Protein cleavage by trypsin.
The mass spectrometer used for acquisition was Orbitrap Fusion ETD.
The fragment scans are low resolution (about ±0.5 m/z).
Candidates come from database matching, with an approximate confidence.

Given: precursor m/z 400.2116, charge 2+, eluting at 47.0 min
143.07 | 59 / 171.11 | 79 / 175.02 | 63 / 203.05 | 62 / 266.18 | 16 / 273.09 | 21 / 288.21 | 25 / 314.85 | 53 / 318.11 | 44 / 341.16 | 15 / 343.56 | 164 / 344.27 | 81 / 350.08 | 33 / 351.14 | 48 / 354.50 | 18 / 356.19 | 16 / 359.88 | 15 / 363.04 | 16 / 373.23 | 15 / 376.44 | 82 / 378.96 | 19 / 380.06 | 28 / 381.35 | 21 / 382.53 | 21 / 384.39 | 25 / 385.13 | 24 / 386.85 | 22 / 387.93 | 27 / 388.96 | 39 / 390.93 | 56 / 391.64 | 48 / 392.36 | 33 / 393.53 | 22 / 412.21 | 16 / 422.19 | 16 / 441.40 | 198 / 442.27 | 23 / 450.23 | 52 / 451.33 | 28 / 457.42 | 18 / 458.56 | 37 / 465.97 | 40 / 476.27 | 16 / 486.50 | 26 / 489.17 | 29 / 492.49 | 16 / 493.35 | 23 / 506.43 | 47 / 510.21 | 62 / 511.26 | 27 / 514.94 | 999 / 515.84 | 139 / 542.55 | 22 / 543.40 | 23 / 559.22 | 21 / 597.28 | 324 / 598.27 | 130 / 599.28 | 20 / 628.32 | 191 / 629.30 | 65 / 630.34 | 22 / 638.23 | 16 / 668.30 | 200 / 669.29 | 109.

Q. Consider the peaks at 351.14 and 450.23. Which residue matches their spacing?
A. The gap amounts to 99.09; the matching residue is valine (V) at residue mass 99.07.

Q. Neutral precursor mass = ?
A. (m/z − 1.00728) × 2 = 798.409 Da.

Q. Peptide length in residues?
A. Number of residues: 7.

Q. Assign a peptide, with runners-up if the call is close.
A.
  MAFVGFK (98%)

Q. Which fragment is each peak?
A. a2 at 175.02; b2 at 203.05; b3 at 350.08; y3 at 351.14; y4 at 450.23; y5 at 597.28; y5 iso1 at 598.27; y6 at 668.30; y6 iso1 at 669.29